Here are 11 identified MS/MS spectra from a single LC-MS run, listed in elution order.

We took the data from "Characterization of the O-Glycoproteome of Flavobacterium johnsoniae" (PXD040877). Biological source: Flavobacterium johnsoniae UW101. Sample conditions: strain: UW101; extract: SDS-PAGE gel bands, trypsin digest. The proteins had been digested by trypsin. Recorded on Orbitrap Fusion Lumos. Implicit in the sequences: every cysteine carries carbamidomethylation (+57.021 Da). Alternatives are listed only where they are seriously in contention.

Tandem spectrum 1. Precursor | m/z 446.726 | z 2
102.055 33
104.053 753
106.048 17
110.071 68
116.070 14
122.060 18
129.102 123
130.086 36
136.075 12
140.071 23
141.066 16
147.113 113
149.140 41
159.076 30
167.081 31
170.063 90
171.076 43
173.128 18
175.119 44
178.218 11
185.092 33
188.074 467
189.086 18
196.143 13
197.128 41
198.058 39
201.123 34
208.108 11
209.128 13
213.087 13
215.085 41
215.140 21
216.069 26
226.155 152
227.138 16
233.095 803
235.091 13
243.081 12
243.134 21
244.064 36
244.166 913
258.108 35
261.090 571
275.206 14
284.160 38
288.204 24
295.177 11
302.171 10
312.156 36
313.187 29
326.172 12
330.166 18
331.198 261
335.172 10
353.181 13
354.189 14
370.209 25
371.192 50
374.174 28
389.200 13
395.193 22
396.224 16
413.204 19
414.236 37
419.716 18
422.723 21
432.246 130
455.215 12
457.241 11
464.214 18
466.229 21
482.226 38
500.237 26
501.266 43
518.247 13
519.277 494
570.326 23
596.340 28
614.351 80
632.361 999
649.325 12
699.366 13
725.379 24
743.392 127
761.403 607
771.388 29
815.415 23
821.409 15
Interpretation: MELSTSPK
How sure: high
Matched intensity: 80%; Observed mass: 891.437 Da; Order not fixed by the main ion series: none
Fragment assignments:
102.055	imm. E
104.053	imm. M
129.102	y1-H2O
130.086	y1-NH3
147.113	y1
167.081	internal SP-H2O
171.076	internal ST-H2O
173.128	internal LS-CO
185.092	internal SP
189.086	internal ST
201.123	internal LS
215.140	internal EL-CO
226.155	y2-H2O
227.138	y2-NH3
233.095	a2
243.081	b2-H2O
243.134	internal EL
244.166	y2
261.090	b2
284.160	internal LST-H2O
302.171	internal LST
312.156	internal ELS-H2O
313.187	y3-H2O
330.166	internal ELS
331.198	y3
374.174	b3
389.200	internal LSTS
414.236	y4-H2O
432.246	y4
501.266	y5-H2O
519.277	y5
614.351	y6-H2O
632.361	y6
743.392	y7-H2O
761.403	y7

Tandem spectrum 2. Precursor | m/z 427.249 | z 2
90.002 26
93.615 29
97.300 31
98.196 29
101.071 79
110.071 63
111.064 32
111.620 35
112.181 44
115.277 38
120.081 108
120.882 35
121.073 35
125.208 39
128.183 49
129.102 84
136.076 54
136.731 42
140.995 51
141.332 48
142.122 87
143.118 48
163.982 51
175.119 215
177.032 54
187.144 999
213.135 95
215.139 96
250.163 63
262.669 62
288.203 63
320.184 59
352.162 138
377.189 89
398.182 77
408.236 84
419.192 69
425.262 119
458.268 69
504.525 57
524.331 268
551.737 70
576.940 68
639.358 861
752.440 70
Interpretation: TIDVHIR
How sure: high
Matched intensity: 63%; Observed mass: 852.483 Da; Order not fixed by the main ion series: none
Fragment assignments:
110.071	imm. H
175.119	y1
187.144	a2
215.139	b2
262.669	y4^2+
288.203	y2
320.184	y5^2+
352.162	internal DVH
408.236	y3-NH3
425.262	y3
524.331	y4
639.358	y5
752.440	y6

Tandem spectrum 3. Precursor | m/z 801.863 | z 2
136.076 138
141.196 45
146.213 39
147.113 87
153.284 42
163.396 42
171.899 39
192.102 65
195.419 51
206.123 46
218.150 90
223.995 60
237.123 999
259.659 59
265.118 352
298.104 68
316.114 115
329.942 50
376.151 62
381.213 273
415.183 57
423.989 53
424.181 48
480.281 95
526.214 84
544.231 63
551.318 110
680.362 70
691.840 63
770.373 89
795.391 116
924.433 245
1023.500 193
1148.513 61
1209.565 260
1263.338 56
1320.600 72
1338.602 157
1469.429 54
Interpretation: TYEGEVEDEAVYAK
How sure: high
Matched intensity: 76%; Observed mass: 1601.711 Da; Order not fixed by the main ion series: T1-Y2, G4-E5
Fragment assignments:
136.076	imm. Y
147.113	y1
218.150	y2
237.123	a2
265.118	b2
298.104	internal EGE-H2O
316.114	internal EGE
376.151	b3-H2O
381.213	y3
415.183	internal EGEV
480.281	y4
551.318	y5
680.362	y6
795.391	y7
924.433	y8
1023.500	y9
1209.565	y11
1320.600	y12-H2O
1338.602	y12

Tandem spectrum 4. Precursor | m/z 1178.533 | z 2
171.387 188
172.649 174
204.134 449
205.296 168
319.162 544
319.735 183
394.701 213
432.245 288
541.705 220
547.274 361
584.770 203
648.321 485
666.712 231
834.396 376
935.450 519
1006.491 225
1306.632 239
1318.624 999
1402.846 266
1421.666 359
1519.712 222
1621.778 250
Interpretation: VSTDYDGVSNPNTATWTDIDGK
How sure: fairly high
Matched intensity: 62%; Observed mass: 2355.051 Da; Order not fixed by the main ion series: V1-V8, S9-N10, P11-T13, G21-K22
Fragment assignments:
204.134	y2
319.162	y3
432.245	y4
547.274	y5
648.321	y6
834.396	y7
935.450	y8
1006.491	y9
1318.624	y12
1519.712	y14

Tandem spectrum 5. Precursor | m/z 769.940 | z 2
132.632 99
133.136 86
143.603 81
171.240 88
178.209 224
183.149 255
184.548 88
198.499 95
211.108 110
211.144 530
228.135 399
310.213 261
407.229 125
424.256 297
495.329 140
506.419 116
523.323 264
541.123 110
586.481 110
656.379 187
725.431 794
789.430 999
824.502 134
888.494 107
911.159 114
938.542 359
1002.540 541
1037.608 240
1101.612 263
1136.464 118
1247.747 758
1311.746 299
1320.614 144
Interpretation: VQPLVNVPVSLAM(ox)R
How sure: fairly high
Matched intensity: 70%; Observed mass: 1537.865 Da; Order not fixed by the main ion series: V1-Q2, P3-L4, P8-R14
Fragment assignments:
211.108	b2-NH3
228.135	b2
310.213	internal PLV
424.256	internal PLVN
523.323	internal PLVNV
656.379	y12^2+
725.431	y7-CH4SO
789.430	y7
824.502	y8-CH4SO
888.494	y8
938.542	y9-CH4SO
1002.540	y9
1037.608	y10-CH4SO
1101.612	y10
1247.747	y12-CH4SO
1311.746	y12

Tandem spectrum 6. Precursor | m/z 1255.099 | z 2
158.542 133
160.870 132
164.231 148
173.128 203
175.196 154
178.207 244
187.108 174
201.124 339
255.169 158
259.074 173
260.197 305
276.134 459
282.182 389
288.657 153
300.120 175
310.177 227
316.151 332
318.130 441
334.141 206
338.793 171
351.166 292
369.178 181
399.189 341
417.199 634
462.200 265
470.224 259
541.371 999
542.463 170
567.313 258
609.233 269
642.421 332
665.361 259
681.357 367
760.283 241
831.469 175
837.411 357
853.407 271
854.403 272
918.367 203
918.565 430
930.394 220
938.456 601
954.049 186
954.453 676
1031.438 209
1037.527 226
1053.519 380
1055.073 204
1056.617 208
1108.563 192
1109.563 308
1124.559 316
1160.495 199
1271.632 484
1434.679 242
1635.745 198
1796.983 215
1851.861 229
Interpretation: ADFQM(ox)VETGTDNEHYITPALLK
How sure: fairly high
Matched intensity: 17%; Observed mass: 2508.183 Da; Order not fixed by the main ion series: A1-F3, V6-H14, Y15-I16, P18-L20, L21-K22
Fragment assignments:
260.197	y2
334.141	b3
462.200	b4
541.371	y5
609.233	b5
642.421	y6
918.565	y8

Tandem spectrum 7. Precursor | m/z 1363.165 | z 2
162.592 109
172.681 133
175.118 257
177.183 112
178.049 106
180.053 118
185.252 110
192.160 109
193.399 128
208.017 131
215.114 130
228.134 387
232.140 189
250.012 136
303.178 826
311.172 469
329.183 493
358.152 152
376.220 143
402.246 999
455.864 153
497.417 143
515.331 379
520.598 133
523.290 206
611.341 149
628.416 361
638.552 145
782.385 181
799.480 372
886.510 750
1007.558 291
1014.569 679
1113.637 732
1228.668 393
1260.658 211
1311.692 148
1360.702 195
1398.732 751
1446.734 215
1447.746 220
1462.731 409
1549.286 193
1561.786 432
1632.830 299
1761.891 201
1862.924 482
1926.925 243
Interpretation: LNTLNGWTEAYSM(ox)DVQSGNLIVAGR
How sure: high
Matched intensity: 69%; Observed mass: 2724.315 Da; Order not fixed by the main ion series: L1-N2, L4-W7, T8-Y11, S12-M13, G18-N19
Fragment assignments:
175.118	y1
215.114	y2-NH3
228.134	b2
232.140	y2
303.178	y3
311.172	b3-H2O
329.183	b3
358.152	internal NGW
402.246	y4
515.331	y5
628.416	y6
782.385	b7-NH3
799.480	y8
886.510	y9
1014.569	y10
1113.637	y11
1228.668	y12
1398.732	y14-CH4SO
1462.731	y14
1632.830	y16-CH4SO
1862.924	y18-CH4SO
1926.925	y18

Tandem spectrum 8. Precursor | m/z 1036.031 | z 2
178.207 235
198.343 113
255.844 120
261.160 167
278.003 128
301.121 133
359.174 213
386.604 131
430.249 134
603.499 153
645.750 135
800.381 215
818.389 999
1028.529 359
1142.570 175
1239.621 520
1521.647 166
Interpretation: FLLNMVNPNPLPGVDSTDK
How sure: fairly high
Matched intensity: 65%; Observed mass: 2070.047 Da; Order not fixed by the main ion series: F1-L2, L3-N7, P10-L11, P12-K19
Fragment assignments:
261.160	b2
359.174	internal LNM
800.381	y8-H2O
818.389	y8
1028.529	y10
1142.570	y11
1239.621	y12

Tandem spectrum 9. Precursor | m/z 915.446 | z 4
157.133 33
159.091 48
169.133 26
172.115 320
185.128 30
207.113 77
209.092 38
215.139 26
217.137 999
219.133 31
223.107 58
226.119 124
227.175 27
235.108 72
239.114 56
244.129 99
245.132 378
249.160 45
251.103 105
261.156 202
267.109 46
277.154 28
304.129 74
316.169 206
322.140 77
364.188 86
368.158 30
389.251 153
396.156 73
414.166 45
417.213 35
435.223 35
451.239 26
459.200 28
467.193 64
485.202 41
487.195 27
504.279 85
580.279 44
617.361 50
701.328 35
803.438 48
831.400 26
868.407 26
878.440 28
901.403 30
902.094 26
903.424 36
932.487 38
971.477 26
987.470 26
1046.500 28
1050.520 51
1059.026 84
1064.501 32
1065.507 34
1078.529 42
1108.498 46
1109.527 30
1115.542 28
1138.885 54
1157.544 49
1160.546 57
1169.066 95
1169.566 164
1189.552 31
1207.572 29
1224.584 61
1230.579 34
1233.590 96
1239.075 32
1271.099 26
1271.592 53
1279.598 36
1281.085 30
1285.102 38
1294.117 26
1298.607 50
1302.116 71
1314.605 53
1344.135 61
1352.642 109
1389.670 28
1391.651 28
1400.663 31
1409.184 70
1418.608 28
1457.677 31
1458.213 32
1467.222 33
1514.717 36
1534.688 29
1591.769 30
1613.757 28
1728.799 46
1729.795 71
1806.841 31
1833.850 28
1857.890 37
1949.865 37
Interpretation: MLAYSYILTHEGYPTIFYRDYEEWLDKNK
How sure: high
Matched intensity: 68%; Observed mass: 3657.755 Da; Order not fixed by the main ion series: M1-L2, Y4-I7, G12-Y13, P14-I16, F17-D20, Y21-E22, N28-K29
Fragment assignments:
157.133	internal LA-CO
159.091	imm. W
185.128	internal LA
207.113	internal AY-CO
215.139	internal LT
217.137	a2
223.107	internal YS-CO
227.175	internal IL
235.108	internal AY
239.114	internal TH
244.129	y2-NH3
245.132	b2
249.160	internal YI-CO
251.103	internal YS
261.156	y2
267.109	internal HE
277.154	internal YI
304.129	internal AYS-H2O
316.169	b3
322.140	internal AYS
364.188	internal SYI
368.158	internal THE
389.251	y3
396.156	internal YSY-H2O
414.166	internal YSY
435.223	internal LAYS
485.202	internal AYSY
487.195	internal HEGY
504.279	y4
617.361	y5
803.438	y6
868.407	y20^3+
902.094	y21^3+
903.424	y13^2+
932.487	y7
1050.520	y16-NH3^2+
1059.026	y16^2+
1138.885	y27^3+
1160.546	y18-NH3^2+
1169.066	y18^2+
1169.566	y18^2+ 13C
1207.572	y9-NH3
1224.584	y9
1233.590	y19^2+
1302.116	y20^2+
1344.135	y21-NH3^2+
1352.642	y21^2+
1400.663	y22-NH3^2+
1409.184	y22^2+

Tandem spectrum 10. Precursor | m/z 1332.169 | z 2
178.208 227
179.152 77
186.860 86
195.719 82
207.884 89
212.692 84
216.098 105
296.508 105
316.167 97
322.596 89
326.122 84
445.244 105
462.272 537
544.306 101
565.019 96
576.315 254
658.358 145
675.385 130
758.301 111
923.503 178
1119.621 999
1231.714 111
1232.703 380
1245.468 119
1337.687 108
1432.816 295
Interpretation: TNTESNENNNITVIPVTFVNPFAK
How sure: fairly high
Matched intensity: 70%; Observed mass: 2662.323 Da; Order not fixed by the main ion series: T1-N2, T3-I11, T12-V13, P15-V16, T17-F18, P21-K24
Fragment assignments:
216.098	b2
316.167	internal PFA
445.244	y4-NH3
462.272	y4
576.315	y5
658.358	y6-NH3
675.385	y6
758.301	b7-H2O
923.503	y8
1119.621	y10
1232.703	y11
1432.816	y13

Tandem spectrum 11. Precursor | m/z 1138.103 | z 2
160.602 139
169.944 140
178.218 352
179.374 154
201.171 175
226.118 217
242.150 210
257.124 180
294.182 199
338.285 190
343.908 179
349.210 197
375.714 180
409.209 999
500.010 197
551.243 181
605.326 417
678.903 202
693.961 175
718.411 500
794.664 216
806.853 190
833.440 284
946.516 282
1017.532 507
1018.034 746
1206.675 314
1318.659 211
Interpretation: GAIPPVDYANAFLLDIGAQTTK
How sure: fairly high
Matched intensity: 61%; Observed mass: 2274.191 Da; Order not fixed by the main ion series: G1-I3, P4-A11, F12-L13, G17-Q19, T20-K22
Fragment assignments:
242.150	b3
257.124	internal ANA
294.182	internal PPV
349.210	y3
409.209	internal PPVD
605.326	y6
718.411	y7
833.440	y8
946.516	y9
1017.532	y19^2+
1018.034	y19^2+ 13C
1206.675	y11